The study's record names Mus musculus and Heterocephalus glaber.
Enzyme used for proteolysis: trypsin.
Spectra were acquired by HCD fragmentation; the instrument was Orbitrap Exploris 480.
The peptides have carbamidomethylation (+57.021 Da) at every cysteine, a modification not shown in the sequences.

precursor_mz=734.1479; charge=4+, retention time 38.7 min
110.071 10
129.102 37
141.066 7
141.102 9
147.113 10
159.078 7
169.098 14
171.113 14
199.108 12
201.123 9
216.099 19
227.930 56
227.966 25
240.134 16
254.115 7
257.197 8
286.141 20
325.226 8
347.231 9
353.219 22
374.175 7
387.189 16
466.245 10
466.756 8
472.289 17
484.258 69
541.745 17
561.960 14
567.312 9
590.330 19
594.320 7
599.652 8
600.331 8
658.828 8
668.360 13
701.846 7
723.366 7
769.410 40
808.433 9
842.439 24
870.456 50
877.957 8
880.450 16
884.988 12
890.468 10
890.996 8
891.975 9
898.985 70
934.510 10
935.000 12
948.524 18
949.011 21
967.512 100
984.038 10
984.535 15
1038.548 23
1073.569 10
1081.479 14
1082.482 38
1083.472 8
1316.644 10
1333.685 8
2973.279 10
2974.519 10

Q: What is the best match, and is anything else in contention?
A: {"SQKKPEFLDNEKPAALVAPTTTGYTVK": "99%"}

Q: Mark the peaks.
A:
129.102 → y1-H2O
141.066 → internal TG-H2O
141.102 → internal PA-CO
147.113 → y1
159.078 → internal TG
169.098 → internal PA
171.113 → internal VA
199.108 → internal PT
201.123 → internal TV
216.099 → b2
240.134 → internal PAA
257.197 → internal KK
347.231 → y3
353.219 → internal PAAL
374.175 → internal PEF
472.289 → b4
484.258 → y9 2+
561.960 → b15 3+
567.312 → y5
599.652 → b16 3+
658.828 → b11 2+
668.360 → y6
769.410 → y7
842.439 → b15 2+
870.456 → y8
890.468 → b16-NH3 2+
898.985 → b16 2+
948.524 → b17 2+
967.512 → y9
984.038 → b18 2+
984.535 → b18 2+ M+1
1038.548 → y10
1073.569 → b9
1316.644 → b11

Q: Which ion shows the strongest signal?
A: The signal at m/z 967.512 is annotated y9: the last 9 residues (PTTTGYTVK), charge 1+.

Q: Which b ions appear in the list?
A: b2, b4, b9, b11, b15, b16, b17 and b18.

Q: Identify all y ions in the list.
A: y1, y3, y5, y6, y7, y8, y9 and y10.